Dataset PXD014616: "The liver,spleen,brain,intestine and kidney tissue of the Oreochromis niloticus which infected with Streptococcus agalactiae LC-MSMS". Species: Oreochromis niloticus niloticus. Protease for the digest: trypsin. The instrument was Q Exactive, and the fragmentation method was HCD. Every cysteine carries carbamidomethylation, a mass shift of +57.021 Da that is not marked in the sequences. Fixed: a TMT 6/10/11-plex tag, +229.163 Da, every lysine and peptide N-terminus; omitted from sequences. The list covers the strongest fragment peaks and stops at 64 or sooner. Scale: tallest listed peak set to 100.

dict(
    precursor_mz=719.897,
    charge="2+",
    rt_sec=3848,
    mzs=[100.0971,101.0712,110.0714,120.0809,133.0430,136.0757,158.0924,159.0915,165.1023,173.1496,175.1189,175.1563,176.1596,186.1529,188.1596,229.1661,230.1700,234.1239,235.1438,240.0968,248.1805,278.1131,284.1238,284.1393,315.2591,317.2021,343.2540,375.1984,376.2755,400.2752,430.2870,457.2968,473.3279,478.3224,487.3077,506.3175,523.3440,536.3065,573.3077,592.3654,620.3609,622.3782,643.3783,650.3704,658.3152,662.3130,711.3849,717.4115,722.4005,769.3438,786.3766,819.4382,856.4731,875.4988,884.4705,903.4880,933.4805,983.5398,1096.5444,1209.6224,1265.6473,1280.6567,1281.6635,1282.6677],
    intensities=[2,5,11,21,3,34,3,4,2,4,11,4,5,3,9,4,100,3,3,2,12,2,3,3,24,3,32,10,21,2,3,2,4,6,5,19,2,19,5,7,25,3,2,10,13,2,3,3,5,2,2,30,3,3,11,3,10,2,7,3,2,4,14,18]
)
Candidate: LYNPWCK, probability 99%
PTMs: only the fixed ones | Chemical formula: C62[13C]8H105N13[15N]2O15S | Calculated monoisotopic mass: 1437.7844 Da | Matched intensity: 60% | Bonds covered: 6 of 6 | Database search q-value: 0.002 | Specificity: one end was not made by the enzyme | Residues the ladder does not order: none
Identified fragments: tag ion (230.1700) | Y immonium (136.0757) | b1 (343.2540) | y4 (819.4382) | b3 (620.3609) | a1 (315.2591) | y1 (376.2755) | b2 (506.3175) | y2 (536.3065) | y5 (933.4805) | y6 (1096.5444) | a3 (592.3654) | a2 (478.3224) | W immonium (159.0915) | C(cam) immonium (133.0430) | b4 (717.4115) | precursor-NH3^2 (711.3849) | a5 (875.4988) | PW internal (284.1393) | b5 (903.4880) | YN internal (278.1131)